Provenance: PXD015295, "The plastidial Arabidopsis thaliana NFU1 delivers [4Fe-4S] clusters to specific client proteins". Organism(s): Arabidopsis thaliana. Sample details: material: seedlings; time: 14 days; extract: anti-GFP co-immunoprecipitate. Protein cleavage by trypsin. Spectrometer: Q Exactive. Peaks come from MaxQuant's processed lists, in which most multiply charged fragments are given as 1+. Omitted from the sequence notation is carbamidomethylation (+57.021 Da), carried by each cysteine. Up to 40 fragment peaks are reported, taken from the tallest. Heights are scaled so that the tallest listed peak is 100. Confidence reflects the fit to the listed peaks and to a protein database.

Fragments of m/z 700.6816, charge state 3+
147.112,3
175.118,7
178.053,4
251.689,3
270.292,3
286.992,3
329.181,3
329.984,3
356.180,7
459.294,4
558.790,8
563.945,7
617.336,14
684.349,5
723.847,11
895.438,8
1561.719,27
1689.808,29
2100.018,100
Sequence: [Gln->pyro-Glu]-QSIVKDQSDREVDVTQNR
Estimated confidence: fairly high, 90%
Next best: -
PTMs: cyclisation to pyroglutamate on the N-terminus
Molecular formula: C85H142N28O34
Mass error: -0.6 ppm
Share of listed intensity explained: 80%
Bond coverage: 6 of 17
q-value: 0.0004
Residues the ladder does not order: Q1-V4, Q7-D9, R10-D13, V14-N17
What each peak is: 175.118: y1 | 329.181: internal VTQ | 558.790: y9++ | 617.336: y5 | 723.847: y12++ | 1561.719: y13 | 1689.808: y14 | 2100.018: p